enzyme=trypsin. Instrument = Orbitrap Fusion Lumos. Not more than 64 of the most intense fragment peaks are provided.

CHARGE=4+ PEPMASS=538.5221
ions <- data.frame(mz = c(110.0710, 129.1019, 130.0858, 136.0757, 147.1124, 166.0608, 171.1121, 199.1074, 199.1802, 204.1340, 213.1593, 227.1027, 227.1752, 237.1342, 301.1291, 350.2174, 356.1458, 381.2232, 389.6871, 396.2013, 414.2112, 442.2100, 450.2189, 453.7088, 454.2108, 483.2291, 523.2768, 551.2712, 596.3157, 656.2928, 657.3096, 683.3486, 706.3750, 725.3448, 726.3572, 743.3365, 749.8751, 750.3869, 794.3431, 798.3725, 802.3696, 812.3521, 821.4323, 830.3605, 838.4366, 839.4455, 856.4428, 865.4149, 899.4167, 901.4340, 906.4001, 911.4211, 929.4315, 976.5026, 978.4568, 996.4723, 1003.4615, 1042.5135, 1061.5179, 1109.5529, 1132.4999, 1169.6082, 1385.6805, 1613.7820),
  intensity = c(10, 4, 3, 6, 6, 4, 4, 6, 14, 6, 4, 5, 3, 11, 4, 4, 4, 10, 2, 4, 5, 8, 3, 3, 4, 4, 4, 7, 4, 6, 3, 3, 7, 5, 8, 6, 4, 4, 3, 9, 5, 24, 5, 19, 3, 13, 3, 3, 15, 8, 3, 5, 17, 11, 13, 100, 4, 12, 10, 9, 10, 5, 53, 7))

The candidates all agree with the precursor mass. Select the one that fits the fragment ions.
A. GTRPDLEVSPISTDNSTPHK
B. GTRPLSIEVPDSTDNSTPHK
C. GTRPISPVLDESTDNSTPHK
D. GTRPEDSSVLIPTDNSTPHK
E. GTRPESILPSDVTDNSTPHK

(D)
Matches among the b and y ions: 6 for A, 6 for B, 6 for C, 13 for D and 6 for E.

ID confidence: firm, 99%
Fragment annotation: y_1 (147.1124); y_3 (381.2232); y_6 (683.3486); y_7 (798.3725); y_8 (899.4167); y_8^2 (450.2189); y_9 (996.4723); y_10 (1109.5529); b_6 (656.2928); b_7 (743.3365); b_8 (830.3605); b_9 (929.4315); b_10 (1042.5135); y_1-H2O (129.1019); y_1-NH3 (130.0858); y_9-H2O (978.4568); b_8-H2O (812.3521); b_9-H2O (911.4211); b_14-NH3^2 (726.3572); a_8 (802.3696); a_9 (901.4340); internal PT-CO (171.1121); internal PT (199.1074); internal LI-CO (199.1802); internal VL (213.1593); internal PE (227.1027); internal LI (227.1752); H immonium (110.0710)
Apparently also in the isolation window: HYLHPEEPEYLGK (3+, m/z 537.93): y_2 (204.1340); b_2 (301.1291); b_3 (414.2112); b_4 (551.2712); y_6 (706.3750); b_8 (1003.4615); y_9 (1061.5179); b_9 (1132.4999)